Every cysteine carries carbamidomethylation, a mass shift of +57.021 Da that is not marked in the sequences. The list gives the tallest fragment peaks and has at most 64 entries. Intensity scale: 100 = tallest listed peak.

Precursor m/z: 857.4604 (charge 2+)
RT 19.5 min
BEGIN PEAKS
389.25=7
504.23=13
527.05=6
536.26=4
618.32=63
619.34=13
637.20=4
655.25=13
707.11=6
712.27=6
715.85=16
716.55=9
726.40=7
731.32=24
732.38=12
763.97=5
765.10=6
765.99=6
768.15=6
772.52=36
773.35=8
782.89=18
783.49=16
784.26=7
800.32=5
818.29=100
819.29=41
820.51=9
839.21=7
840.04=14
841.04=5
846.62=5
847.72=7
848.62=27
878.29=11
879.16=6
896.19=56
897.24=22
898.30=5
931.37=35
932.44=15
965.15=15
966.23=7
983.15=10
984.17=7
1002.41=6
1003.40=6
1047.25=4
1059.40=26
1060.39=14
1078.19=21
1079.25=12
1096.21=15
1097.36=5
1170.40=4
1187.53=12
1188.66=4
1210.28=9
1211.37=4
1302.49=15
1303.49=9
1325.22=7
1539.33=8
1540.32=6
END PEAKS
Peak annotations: {"y3": 389.25, "y4": 504.23, "b5": 527.05, "y5": 618.32, "y5 isotope": 619.34, "b6-H2O": 637.20, "b6": 655.25, "b7": 712.27, "y13²⁺": 715.85, "y6": 731.32, "y6 isotope": 732.38, "y14²⁺": 772.52, "b8": 783.49, "y7-H2O": 800.32, "y7": 818.29, "y7 isotope": 819.29, "precursor-H2O²⁺": 848.62, "b9-H2O": 878.29, "b9-H2O isotope": 879.16, "b9": 896.19, "b9 isotope": 897.24, "y8": 931.37, "y8 isotope": 932.44, "b10": 983.15, "b10 isotope": 984.17, "y9": 1002.41, "y10": 1059.40, "y10 isotope": 1060.39, "y11-NH3": 1170.40, "y11": 1187.53, "y11 isotope": 1188.66, "b12": 1210.28, "b12 isotope": 1211.37, "y12": 1302.49, "y12 isotope": 1303.49}
Rank 1: AVIQDQGALSINDTLR (prob. 99%)
Elemental formula: C72H124N22O26
Error: +0.3 ppm
Explained intensity: 74%
Cleavages seen: 12 of 15
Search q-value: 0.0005
Precursor neutral mass: 1712.906 Da

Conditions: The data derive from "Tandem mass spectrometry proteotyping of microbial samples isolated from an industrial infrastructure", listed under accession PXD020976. Peptides were generated by digestion with trypsin. For these measurements the instrument was LTQ Orbitrap. The fragment scans are low resolution (about ±0.5 m/z).